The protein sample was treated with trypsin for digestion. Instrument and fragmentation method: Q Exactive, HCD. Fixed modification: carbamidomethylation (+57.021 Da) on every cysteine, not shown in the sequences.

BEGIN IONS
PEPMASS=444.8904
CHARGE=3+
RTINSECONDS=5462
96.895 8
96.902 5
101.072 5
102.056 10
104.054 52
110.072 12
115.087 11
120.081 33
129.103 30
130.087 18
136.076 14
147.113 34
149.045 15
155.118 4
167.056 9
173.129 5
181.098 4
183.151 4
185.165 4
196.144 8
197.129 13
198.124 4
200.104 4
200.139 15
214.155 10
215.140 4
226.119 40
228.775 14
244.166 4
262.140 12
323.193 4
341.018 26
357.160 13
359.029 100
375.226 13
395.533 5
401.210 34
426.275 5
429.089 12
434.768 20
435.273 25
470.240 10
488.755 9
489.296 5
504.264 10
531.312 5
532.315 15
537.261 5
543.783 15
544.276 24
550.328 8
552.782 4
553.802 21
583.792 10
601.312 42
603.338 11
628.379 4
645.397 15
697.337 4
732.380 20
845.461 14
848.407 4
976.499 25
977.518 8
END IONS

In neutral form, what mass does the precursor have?
A neutral mass of 1331.649 Da follows from (m/z − 1.00728) × 3.

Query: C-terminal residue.
Lysine, symbol K.

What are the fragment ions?
| m/z | ion |
|---|---|
| 147.11 | y1 +K |
| 489.30 | y3 +WR |
| 603.34 | y4 +N |
| 732.38 | y5 +E |
| 845.46 | y6 +I |
| 976.50 | y7 +M |
| 488.76 | y7 2+ |
| 552.78 | y8 2+ +Q |
| 601.31 | y9 2+ +P |
| 401.21 | y9 3+ |
| 357.16 | b3 +MPQ |
| 129.10 | y1-H2O |
| 130.09 | y1-NH3 |
| 543.78 | y8-H2O 2+ |
| 544.28 | y8-NH3 2+ |
| 101.07 | imm Q |
| 102.06 | imm E |
| 104.05 | imm M |

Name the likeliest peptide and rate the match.
1. MPQMIENWRK, probability 99%